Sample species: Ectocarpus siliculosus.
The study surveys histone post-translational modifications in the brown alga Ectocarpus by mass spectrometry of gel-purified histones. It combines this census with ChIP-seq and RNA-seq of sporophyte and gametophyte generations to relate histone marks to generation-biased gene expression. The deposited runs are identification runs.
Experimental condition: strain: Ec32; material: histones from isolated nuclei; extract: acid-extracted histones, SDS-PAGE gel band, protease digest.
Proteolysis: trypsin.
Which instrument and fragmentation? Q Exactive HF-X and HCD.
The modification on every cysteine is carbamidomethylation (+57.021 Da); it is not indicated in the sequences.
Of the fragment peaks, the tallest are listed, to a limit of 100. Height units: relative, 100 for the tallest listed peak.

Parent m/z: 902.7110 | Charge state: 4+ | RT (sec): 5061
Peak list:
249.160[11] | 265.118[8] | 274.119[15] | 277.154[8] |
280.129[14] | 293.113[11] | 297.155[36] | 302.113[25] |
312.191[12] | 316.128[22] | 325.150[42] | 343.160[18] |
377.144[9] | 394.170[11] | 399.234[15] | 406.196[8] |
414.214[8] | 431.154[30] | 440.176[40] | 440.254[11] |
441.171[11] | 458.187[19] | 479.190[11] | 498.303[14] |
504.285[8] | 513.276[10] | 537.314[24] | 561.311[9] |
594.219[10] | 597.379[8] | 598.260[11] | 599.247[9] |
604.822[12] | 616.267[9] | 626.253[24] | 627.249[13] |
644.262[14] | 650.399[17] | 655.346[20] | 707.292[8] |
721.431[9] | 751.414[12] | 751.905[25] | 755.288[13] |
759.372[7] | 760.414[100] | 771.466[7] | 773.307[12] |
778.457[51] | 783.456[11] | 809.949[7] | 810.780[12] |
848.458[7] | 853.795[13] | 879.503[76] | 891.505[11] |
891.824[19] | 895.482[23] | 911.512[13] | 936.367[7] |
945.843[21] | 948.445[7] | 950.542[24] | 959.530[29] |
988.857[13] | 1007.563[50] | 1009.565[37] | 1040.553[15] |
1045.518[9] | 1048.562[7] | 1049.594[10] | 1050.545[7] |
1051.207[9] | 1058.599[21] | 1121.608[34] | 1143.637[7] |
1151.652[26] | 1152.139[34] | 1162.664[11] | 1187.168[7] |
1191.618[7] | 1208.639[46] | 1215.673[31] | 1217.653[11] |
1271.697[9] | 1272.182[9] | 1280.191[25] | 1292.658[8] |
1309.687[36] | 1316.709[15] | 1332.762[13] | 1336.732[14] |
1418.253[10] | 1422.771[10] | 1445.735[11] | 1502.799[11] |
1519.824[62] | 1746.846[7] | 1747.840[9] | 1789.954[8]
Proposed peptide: ENVDWEYLEGAWVVKGNVPLTSNGATGAISFKR
Estimated confidence: 0.99
Calculated mass: 3606.8107 Da
Precursor mass error: +1.2 ppm
Explained intensity: 71%
Backbone bonds with an ion: 23 of 32
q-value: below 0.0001
Source protein: Adhesin domain-containing protein (Esi_0024_0144, D8LJ91)
Organism: Ectocarpus siliculosus
Observed mass: 3606.815 Da
Order taken from the database: E1-V3, G10-W12, G16-N17, S30-R33
Peak labels:
int(YL-CO)	249.16
int(EY-CO)	265.12
int(DW-CO)	274.12
int(YL)	277.15
int(EY)	293.11
int(DW)	302.11
int(PLT)	312.19
int(WE)	316.13
b3-H2O	325.15
b3	343.16
int(VKGN)	399.23
int(EYL)	406.20
int(GAWV)	414.21
int(DWE)	431.15
b4-H2O	440.18
y8++	440.25
b4	458.19
int(WEY)	479.19
y10++	504.29
y4	537.31
y11++	561.31
int(DWEY)	594.22
y12++	604.82
b5-H2O	626.25
b5	644.26
y5	650.40
y13++	655.35
y6	721.43
y15-H2O++	751.41
y15-NH3++	751.91
y15++	760.41
b6	773.31
y7	778.46
y16++	809.95
y24+++	810.78
y25+++	853.80
y8	879.50
y18++	895.48
b7	936.37
y27+++	945.84
y9	950.54
y19++	959.53
y28+++	988.86
y10	1007.56
y21-H2O++	1049.59
y21++	1058.60
y11	1121.61
y12-NH3	1191.62
y12	1208.64
y24++	1215.67
y25++	1280.19
y13-NH3	1292.66
y13	1309.69
y26++	1336.73
y27++	1418.25
y14	1422.77
y15-NH3	1502.80
y15	1519.82
y18	1789.95